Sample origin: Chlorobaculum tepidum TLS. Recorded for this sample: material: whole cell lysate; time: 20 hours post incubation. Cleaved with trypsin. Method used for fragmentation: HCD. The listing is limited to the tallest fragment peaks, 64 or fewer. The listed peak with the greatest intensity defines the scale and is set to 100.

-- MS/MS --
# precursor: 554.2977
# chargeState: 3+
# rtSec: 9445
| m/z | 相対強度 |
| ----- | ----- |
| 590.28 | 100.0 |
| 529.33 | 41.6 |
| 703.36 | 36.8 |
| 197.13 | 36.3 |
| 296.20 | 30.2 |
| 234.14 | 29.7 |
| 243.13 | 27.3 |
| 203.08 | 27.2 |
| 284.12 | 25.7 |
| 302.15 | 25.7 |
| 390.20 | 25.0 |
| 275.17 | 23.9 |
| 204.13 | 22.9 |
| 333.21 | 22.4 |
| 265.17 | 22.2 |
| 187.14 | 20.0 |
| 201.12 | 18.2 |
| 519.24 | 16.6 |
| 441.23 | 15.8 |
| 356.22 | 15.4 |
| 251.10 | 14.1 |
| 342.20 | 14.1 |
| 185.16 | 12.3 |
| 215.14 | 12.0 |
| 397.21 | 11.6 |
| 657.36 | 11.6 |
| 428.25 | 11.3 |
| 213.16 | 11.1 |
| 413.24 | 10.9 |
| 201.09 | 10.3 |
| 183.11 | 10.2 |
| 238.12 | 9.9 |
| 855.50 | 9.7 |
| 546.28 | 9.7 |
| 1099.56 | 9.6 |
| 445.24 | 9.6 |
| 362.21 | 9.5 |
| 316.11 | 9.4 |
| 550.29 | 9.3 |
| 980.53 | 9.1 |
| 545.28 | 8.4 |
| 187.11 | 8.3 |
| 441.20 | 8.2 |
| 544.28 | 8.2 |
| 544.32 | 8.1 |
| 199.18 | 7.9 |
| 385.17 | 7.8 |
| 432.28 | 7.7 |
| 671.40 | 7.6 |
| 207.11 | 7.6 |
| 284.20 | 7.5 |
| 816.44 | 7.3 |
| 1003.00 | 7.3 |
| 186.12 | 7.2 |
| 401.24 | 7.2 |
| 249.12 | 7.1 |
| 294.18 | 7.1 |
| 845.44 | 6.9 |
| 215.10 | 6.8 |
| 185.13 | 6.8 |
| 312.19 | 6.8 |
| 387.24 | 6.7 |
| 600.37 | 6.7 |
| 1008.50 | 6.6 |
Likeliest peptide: VTIFTPADLIAEDAGK
Assignment confidence: near certain, 99%
PTMs: none | Error: -0.4 ppm | Backbone bonds with an ion: 9 of 15 | From protein: Sulfide-quinone reductase, putative (CT0876, Q8KE17) | Protein positions: 210-225 | Taxon: Chlorobaculum tepidum | Neutral mass: 1659.871 Da
Fragment assignments: 204.13 -> y2+, 275.17 -> y3+, 390.20 -> y4+, 519.24 -> y5+, 590.28 -> y6+, 703.36 -> y7+, 816.44 -> y8+, 1099.56 -> y11+, 550.29 -> y11++, 201.12 -> b2+, 845.44 -> b8+, 186.12 -> y2-H2O+, 187.11 -> y2-NH3+, 183.11 -> b2-H2O+, 296.20 -> b3-H2O+, 544.32 -> b5-H2O+, 284.12 -> internal PAD, 316.11 -> internal AED, 342.20 -> internal DLI, 362.21 -> internal TIF, 385.17 -> internal TPAD, 397.21 -> internal PADL, 413.24 -> internal ADLI